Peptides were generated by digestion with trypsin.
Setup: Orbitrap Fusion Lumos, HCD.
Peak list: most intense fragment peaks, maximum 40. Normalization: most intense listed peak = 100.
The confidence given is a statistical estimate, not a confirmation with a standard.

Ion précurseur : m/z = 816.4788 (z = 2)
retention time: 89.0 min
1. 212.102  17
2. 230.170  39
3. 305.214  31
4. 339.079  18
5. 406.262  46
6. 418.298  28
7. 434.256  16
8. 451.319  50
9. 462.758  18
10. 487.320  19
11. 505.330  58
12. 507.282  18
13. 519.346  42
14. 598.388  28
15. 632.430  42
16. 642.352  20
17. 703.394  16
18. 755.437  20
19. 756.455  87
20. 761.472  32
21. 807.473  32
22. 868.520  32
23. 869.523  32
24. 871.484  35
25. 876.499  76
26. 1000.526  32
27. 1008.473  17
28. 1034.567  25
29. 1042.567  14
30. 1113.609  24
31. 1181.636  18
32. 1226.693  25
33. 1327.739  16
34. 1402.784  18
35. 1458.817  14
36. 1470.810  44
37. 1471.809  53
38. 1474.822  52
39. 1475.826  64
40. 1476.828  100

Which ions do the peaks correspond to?
mz,ion
305.214,intact tag
406.262,b1
451.319,y1
519.346,b2
598.388,y2
632.430,b3
756.455,y4
761.472,b4
807.473,p-H2O²⁺
871.484,y5
876.499,b5
1000.526,y6
1034.567,b7
1113.609,y7
1181.636,b8
1226.693,y8

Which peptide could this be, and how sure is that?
{"(tmtpro)-TLLEDGTFK(tmtpro)": "99%"}